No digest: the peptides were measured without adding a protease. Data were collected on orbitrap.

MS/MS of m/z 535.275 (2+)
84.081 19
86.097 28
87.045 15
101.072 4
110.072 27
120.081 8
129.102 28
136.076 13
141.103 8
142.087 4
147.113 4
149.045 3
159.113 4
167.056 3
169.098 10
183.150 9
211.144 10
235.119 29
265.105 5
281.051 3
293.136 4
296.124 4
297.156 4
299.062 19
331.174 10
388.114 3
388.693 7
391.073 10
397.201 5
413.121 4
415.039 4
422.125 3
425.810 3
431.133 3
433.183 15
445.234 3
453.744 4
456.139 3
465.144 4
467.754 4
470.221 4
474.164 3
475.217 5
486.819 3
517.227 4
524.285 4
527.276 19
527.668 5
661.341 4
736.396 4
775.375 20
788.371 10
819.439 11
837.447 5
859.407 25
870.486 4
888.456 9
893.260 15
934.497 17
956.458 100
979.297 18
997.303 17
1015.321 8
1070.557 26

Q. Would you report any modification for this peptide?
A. Modifications to report: none.

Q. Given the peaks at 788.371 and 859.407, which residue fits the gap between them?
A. Delta = 71.036; match: alanine (A) (residue mass 71.037).

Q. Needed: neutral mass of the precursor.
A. Neutral mass = 2 × (m/z − 1.00728) = 1068.535 Da.

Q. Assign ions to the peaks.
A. 86.097 (imm(L/I)), 101.072 (imm(Q)), 110.072 (imm(H)), 136.076 (imm(Y)), 183.150 (a2), 211.144 (b2), 296.124 (y2), 297.156 (PAQ internal), 433.183 (y3), 470.221 (y8-17(2+)), 524.285 (PAQQV internal), 661.341 (PAQQVH internal), 788.371 (y6), 859.407 (y7), 956.458 (y8)

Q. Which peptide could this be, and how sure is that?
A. LPAQQVHNY, probability 99%

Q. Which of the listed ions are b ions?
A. b2.

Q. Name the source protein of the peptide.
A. Interferon regulatory factor 4 (IRF4, Q15306), residues 161 to 169.